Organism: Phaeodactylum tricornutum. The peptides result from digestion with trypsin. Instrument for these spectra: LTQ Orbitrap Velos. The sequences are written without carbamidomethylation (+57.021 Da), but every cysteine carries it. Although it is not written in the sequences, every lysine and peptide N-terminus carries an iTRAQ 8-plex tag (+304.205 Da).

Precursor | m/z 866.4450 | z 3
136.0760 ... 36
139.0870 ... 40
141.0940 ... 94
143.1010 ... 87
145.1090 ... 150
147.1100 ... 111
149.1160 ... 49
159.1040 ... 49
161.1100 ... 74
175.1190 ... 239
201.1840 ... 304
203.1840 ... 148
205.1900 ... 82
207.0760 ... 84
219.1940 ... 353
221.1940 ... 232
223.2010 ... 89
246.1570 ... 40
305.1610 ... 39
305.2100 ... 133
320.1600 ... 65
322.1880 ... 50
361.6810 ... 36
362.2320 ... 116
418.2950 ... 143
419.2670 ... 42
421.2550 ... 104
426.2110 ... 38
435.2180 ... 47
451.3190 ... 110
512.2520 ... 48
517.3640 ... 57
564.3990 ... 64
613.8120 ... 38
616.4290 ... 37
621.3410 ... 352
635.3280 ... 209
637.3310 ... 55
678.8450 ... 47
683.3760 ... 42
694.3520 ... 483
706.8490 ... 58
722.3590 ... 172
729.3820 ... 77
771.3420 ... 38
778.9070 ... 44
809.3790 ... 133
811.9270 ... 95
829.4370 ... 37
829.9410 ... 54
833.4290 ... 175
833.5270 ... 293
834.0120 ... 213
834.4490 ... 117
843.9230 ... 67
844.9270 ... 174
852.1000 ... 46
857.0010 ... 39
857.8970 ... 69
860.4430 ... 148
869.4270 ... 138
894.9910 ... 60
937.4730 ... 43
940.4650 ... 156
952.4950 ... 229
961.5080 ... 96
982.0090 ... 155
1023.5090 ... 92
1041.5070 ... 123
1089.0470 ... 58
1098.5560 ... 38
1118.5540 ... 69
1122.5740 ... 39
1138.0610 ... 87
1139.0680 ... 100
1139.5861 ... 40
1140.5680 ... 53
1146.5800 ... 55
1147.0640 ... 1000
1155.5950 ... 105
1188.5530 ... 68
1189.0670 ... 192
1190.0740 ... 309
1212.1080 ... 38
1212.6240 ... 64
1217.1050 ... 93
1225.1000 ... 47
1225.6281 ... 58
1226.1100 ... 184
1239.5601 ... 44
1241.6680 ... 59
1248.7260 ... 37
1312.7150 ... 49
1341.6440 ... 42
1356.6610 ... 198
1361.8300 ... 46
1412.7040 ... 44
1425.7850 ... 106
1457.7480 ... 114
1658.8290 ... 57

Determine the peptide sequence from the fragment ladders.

The precursor, m/z 866.4450 with charge state 3+, has neutral mass 2596.313 Da.

The y series is read from the C-terminus and starts from water plus a proton (19.018):
y1 175.1190: +156.1012 = R
y2 322.1880: +147.0690 = F
y3 421.2550: +99.0670 = V
y5 637.3310: +216.0760 = a gap (could be D + T, or E + S, in either order)
y6 694.3520: +57.0210 = G
y7 809.3790: +115.0270 = D
y8 1241.6680: +432.2890 = K(+304.21)
y10 1457.7480: +216.0800 = a gap (could be D + T, or E + S, in either order)
From the final y ion to the whole peptide (MH+): 1139.57 = a gap of unknown composition

b series from the N-terminal end, starting value H+ (1.007):
b1 362.2320: +361.2247 = G with the terminal +304.21
b? 635.3280: +273.0960 = a gap (could be C(+57.02) + L/I, or S + W, in either order)
b? 722.3590: +87.0310 = S
b? 869.4270: +147.0680 = F
b? 940.4650: +71.0380 = A
b? 1041.5070: +101.0420 = T
b? 1140.5680: +99.0610 = V
b? 1356.6610: +216.0930 = a gap (could be D + T, or E + S, in either order)

Reading, N- to C-terminus: G[gap 273.0960]SFATV[gap 216.0930]KDG[gap 216.0760]VFR (unresolved stretches are given as masses).

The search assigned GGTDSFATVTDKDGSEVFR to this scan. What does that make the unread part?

- GTD: calculated 273.096, observed 273.0960
- TD: calculated 216.075, observed 216.0930
- SE: calculated 216.075, observed 216.0760
Total: 2596.323 Da calculated, 2596.313 Da from the precursor.

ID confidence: 99%
Fragment annotation: 175.1190 [y1] | 305.1610 [y2-NH3] | 305.2100 [whole tag] | 320.1600 [int FAT] | 322.1880 [y2] | 362.2320 [b1] | 421.2550 [y3] | 621.3410 [y8^2] | 635.3280 [b4] | 637.3310 [y5] | 678.8450 [y9^2] | 694.3520 [y6] | 722.3590 [b5] | 729.3820 [y10^2] | 778.9070 [y11^2] | 809.3790 [y7] | 829.4370 [y12^2] | 829.9410 [y12^2 13C] | 860.4430 [parent-H2O^3] | 869.4270 [b6] | 894.9910 [b12^2] | 940.4650 [b7] | 952.4950 [b13^2] | 982.0090 [y15^2] | 1023.5090 [b8-H2O] | 1041.5070 [b8] | 1089.0470 [b16^2] | 1118.5540 [y18^2] | 1122.5740 [b9-H2O] | 1140.5680 [b9] | 1212.1080 [b18^2] | 1241.6680 [y8] | 1356.6610 [b11] | 1457.7480 [y10]